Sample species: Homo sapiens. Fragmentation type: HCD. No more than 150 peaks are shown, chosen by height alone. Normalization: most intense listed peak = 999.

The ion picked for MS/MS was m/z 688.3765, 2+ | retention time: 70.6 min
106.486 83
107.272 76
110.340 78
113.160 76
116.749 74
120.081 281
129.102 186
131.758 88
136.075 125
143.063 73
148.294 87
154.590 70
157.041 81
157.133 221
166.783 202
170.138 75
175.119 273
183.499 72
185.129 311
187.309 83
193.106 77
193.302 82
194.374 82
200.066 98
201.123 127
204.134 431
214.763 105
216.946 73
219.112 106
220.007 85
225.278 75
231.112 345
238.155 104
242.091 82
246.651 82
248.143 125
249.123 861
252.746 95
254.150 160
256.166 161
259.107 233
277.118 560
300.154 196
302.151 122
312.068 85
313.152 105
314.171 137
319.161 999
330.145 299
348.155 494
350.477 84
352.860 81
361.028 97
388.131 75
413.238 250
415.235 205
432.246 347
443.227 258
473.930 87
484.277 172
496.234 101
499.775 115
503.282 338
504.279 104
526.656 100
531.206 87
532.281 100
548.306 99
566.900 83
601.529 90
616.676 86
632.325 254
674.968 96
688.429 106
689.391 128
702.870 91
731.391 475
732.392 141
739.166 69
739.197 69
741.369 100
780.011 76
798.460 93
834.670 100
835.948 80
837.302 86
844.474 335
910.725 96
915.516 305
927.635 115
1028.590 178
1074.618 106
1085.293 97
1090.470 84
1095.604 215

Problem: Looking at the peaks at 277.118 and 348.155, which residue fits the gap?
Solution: The residue matching the gap of 71.037 is alanine (A), residue mass 71.037.

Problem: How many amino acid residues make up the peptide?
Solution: It has 13 residues.

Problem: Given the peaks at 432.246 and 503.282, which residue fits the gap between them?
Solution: Gap: 71.036 | Match: alanine (A) | Residue mass: 71.037

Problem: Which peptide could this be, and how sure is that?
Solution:
* EFALAIVEALN(+0.98)GK (prob. 99%)

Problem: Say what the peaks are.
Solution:
- y3, 319.161
- a2, 249.123
- b2, 277.118
- b3, 348.155
- y7, 731.391
- y2, 204.134
- y4, 432.246
- y5, 503.282
- y8, 844.474
- int. AL, 185.129
- y9, 915.516
- b3-H2O, 330.145
- F immonium, 120.081
- b4-H2O, 443.227
- y6, 632.325
- int. AIVE, 413.238
- b2-H2O, 259.107
- int. AL-CO, 157.133
- int. VEA, 300.154
- y1-H2O, 129.102
- y10, 1028.590
- int. ALA, 256.166
- y7 iso1, 732.392
- int. EAL, 314.171
- int. FA, 219.112
- a5, 504.279
- b5, 532.281

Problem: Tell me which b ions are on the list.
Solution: b2, b3 and b5.

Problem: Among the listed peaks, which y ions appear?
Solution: y2, y3, y4, y5, y6, y7, y8, y9 and y10.

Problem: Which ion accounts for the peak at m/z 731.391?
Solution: For m/z 731.391, the assignment is y7: the last 7 residues (VEALNGK), charge 1+.

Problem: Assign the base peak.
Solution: mz=319.161; ion=y3; description=the last 3 residues (NGK), charge 1+